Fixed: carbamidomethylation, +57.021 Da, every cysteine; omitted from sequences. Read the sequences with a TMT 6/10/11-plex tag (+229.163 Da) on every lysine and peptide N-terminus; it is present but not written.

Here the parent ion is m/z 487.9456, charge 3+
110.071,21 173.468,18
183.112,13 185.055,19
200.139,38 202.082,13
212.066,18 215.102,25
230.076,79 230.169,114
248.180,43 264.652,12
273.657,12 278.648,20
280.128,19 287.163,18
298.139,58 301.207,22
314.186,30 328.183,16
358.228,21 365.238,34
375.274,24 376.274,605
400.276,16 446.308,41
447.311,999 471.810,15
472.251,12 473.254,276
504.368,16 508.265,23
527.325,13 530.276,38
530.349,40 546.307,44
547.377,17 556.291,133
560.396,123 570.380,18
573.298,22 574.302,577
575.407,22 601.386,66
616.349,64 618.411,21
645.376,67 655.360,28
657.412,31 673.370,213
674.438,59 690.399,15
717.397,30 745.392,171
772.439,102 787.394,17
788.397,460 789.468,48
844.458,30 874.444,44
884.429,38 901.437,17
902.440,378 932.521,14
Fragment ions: {"202.082": "int. DN-CO", "215.102": "int. VD", "230.076": "int. DN", "230.169": "tag ion", "301.207": "b1", "358.228": "b2", "376.274": "y1", "447.311": "y2", "473.254": "b3", "546.307": "a4", "556.291": "b4-H2O", "560.396": "y3", "574.302": "b4", "645.376": "a5", "655.360": "b5-H2O", "657.412": "y4-NH3", "673.370": "b5", "674.438": "y4", "772.439": "y5-NH3", "788.397": "b6", "789.468": "y5", "874.444": "a7", "884.429": "b7-H2O", "902.440": "b7"}
Candidate sequences:
  AGDTVDNLAK (99%)
Mods: only the fixed ones | Chemical formula: C57[13C]8H110N14[15N]2O21 | Error: -6.2 ppm | Cleavages seen: 9 of 9 | Protein's organism: Chaetomium thermophilum | Measured neutral mass: 1460.815 Da | Order not shown by the fragments: none

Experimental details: Sampled organism(s): Thermochaetoides thermophila. Digestion of the proteins employed trypsin. The peptide ions were fragmented by HCD; the mass spectrometer was Q Exactive Plus.